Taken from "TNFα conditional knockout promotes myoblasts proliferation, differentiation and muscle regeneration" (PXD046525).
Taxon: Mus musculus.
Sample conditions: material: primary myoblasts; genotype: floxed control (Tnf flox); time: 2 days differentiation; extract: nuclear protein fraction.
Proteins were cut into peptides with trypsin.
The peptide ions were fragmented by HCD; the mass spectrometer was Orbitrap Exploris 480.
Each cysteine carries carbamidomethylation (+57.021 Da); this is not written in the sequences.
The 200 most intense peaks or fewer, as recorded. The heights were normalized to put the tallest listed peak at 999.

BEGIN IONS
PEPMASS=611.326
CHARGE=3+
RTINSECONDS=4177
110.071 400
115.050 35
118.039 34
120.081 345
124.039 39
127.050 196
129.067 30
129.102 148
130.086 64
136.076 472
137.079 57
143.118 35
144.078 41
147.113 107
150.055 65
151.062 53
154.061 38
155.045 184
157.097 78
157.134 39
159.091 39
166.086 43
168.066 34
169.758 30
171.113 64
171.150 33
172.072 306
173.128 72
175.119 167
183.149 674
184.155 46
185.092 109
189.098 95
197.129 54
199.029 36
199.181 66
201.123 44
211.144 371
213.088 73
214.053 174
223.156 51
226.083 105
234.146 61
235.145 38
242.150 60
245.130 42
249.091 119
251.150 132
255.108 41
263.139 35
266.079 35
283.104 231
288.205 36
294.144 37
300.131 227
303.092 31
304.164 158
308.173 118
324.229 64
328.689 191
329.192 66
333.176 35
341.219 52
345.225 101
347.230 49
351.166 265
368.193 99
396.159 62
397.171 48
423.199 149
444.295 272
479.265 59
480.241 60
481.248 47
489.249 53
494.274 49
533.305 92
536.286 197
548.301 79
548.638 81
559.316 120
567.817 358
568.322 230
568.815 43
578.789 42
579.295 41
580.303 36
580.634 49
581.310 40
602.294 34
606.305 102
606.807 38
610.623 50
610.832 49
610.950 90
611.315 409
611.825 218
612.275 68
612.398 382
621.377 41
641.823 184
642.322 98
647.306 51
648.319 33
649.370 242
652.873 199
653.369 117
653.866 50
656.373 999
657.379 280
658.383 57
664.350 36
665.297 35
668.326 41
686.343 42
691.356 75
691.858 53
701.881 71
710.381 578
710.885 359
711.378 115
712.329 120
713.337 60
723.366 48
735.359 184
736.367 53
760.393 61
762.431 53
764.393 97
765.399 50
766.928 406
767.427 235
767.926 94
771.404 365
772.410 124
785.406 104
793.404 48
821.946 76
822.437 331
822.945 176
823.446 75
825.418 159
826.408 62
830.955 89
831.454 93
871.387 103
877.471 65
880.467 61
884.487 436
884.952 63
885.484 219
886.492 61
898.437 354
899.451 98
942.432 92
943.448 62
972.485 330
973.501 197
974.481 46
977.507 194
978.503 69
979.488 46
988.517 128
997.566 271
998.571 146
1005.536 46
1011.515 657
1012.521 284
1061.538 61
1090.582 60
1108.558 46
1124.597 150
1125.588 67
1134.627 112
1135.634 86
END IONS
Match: GNQLDGIHLLDPDVVAR - 0.99
Modifications: none | Cleavages seen: 13 of 16 | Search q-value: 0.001 | Taxon: Mus musculus | Precursor neutral mass: 1830.956 Da | Order not shown by the fragments: G1-N2, G6-I7, V15-A16
Ions assigned:
110.071  imm(H)
143.118  int GI-CO
144.078  a2
154.061  b2-H2O
155.045  b2-NH3
171.113  int GI
172.072  b2
175.119  y1
185.092  int DP-CO
213.088  int DP
223.156  int IH-CO
242.150  int QL
251.150  int IH
283.104  b3-NH3
300.131  b3
308.173  int GIH
328.689  y6++
329.192  y6++ iso1
345.225  y3
423.199  int DGIH
444.295  y4
479.265  int HLLD
559.316  y5
567.817  y10++
568.322  y10++ iso1
652.873  y12++
653.369  y12++ iso1
653.866  y12++ iso2
656.373  y6
657.379  y6 iso1
658.383  y6 iso2
701.881  y13-NH3++
710.381  y13++
710.885  y13++ iso1
766.928  y14++
767.427  y14++ iso1
767.926  y14++ iso2
771.404  y7
772.410  y7 iso1
785.406  b15-NH3++
821.946  y15-H2O++
822.437  y15-NH3++
822.945  y15-NH3++ iso1
823.446  y15-NH3++ iso2
830.955  y15++
831.454  y15++ iso1
884.487  y8
885.484  y8 iso1
886.492  y8 iso2
997.566  y9
998.571  y9 iso1
1134.627  y10
1135.634  y10 iso1